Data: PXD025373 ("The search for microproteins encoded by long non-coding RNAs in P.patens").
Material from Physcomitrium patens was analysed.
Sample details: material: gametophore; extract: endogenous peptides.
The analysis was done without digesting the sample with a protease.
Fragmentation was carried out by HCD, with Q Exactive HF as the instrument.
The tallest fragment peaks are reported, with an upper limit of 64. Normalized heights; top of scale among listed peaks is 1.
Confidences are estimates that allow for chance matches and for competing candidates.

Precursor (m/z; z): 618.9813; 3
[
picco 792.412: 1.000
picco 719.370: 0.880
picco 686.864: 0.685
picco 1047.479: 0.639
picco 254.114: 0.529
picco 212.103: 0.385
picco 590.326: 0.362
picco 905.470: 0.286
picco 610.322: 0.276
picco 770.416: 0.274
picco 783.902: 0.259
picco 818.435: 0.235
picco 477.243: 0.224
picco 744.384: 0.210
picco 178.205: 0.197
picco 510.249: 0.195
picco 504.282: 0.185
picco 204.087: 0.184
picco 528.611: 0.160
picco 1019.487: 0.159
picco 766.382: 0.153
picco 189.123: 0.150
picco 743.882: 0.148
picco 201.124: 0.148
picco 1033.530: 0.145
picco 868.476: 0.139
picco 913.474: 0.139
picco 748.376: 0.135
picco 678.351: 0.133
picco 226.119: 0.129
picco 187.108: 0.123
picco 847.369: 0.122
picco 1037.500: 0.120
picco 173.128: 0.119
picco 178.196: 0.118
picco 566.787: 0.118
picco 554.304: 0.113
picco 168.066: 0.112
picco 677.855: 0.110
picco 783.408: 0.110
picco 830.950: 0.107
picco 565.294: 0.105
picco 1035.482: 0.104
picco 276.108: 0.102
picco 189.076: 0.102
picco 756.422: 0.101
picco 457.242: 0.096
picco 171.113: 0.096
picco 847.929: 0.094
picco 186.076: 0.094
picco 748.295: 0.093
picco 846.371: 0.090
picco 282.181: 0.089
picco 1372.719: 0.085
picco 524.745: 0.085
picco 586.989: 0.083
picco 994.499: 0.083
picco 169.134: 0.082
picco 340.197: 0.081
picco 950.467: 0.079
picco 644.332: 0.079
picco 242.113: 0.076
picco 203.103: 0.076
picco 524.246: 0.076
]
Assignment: [Acetyl]-TQPNPNKQSVELNRTS
Est. probability: 99%
Modified residues: acetylation on the N-terminus
Chemical formula: C76H127N25O29
Share of listed intensity explained: 57%
Bonds covered: 9 of 15
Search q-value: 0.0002
Taxon: Physcomitrium patens
Residues the ladder does not order: T1-Q2, P5-K7, N13-S16
What each peak is:
187.11: int(SV)
212.10: int(PN)
226.12: int(QP)
254.11: b2-H2O
340.20: int(PNK)
477.24: y4
510.25: b9-H2O++
528.61: y14+++
590.33: y5
677.86: y12-H2O++
678.35: y12-NH3++
686.86: y12++
719.37: y6
743.88: y13++
744.38: y13++ iso1
783.41: y14-H2O++
783.90: y14-NH3++
792.41: y14++
818.44: y7
847.93: y15-NH3++
905.47: y8
950.47: b8
1019.49: b9-H2O
1033.53: y9
1037.50: b9
1372.72: y12